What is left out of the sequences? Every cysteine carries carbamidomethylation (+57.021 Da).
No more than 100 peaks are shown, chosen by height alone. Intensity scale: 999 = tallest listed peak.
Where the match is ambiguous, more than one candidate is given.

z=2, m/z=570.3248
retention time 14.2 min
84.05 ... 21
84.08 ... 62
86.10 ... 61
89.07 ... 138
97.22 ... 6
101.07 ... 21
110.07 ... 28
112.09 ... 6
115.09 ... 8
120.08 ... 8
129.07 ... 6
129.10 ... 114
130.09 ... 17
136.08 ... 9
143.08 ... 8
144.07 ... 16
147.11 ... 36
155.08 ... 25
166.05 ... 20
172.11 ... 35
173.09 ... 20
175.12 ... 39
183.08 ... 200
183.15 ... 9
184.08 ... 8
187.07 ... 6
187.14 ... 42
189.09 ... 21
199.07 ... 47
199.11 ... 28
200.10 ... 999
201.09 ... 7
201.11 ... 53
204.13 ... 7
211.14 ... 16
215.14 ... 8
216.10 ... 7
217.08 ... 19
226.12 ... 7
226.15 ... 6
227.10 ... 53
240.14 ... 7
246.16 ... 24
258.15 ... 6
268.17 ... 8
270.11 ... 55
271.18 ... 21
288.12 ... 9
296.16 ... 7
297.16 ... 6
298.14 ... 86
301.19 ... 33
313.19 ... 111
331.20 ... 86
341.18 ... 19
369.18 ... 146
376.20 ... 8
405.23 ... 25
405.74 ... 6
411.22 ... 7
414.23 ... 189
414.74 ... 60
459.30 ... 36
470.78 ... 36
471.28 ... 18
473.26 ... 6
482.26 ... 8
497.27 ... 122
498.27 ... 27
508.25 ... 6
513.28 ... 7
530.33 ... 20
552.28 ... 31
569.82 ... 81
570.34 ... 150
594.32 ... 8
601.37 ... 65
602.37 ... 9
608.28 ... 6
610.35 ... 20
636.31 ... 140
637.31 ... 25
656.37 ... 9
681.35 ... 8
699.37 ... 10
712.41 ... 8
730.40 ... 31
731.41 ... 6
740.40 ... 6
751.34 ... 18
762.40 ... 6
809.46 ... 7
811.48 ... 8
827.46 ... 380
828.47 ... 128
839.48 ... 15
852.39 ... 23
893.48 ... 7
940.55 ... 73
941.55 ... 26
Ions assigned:
147.11,y1 +K
331.20,y3 +PS
459.30,y4 +K
530.33,y5 +A
601.37,y6 +A
301.19,y6^2+
730.40,y7 +E
827.46,y8 +P
414.23,y8^2+
940.55,y9 +L
470.78,y9^2+
200.10,b2 +AQ
313.19,b3 +L
681.35,b7
809.46,b8 +K
405.23,b8^2+
497.27,b10^2+ +PS
129.10,y1-H2O
130.09,y1-NH3
183.08,b2-NH3
296.16,b3-NH3
172.11,a2
115.09,int(AA-CO)
143.08,int(AA)
173.09,int(EA-CO)
183.15,int(LP-CO)
199.11,int(PE-CO)
201.09,int(EA)
211.14,int(LP)
226.15,int(KP)
227.10,int(PE)
271.18,int(AAK)
298.14,int(PEA)
369.18,int(PEAA)
411.22,int(LPEA)
594.32,int(PEAAKP)
84.05,Imm-E-H2O
84.08,Imm-K-NH3
86.10,Imm-L/I
101.07,Imm-Q
184.08,b2-NH3 M+1
201.11,b2 M+1
414.74,y8^2+ M+1
471.28,y9^2+ M+1
602.37,y6 M+1
731.41,y7 M+1
828.47,y8 M+1
941.55,y9 M+1
Hits:
  AQLPEAAKPSK - confident, 99%
Mods: none
Formula: C50H86N14O16
Monoisotopic mass: 1138.6346 Da
Precursor mass error: +0.4 ppm
Share of listed intensity explained: 74%
Bonds covered: 8 of 10
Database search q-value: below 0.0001
Species: Myxococcus xanthus
Measured neutral mass: 1138.635 Da
Stretches of unproven order: A1-Q2, P9-S10

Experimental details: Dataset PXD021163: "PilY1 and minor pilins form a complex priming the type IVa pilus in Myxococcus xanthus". Taxonomy: Myxococcus xanthus DK 1622. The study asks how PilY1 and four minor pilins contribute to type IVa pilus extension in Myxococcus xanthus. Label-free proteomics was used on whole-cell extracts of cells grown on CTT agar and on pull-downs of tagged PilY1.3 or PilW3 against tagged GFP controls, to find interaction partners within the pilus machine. Conditions of this sample: strain: DK1622 derivative. Protein cleavage by trypsin. The instrument was Q Exactive.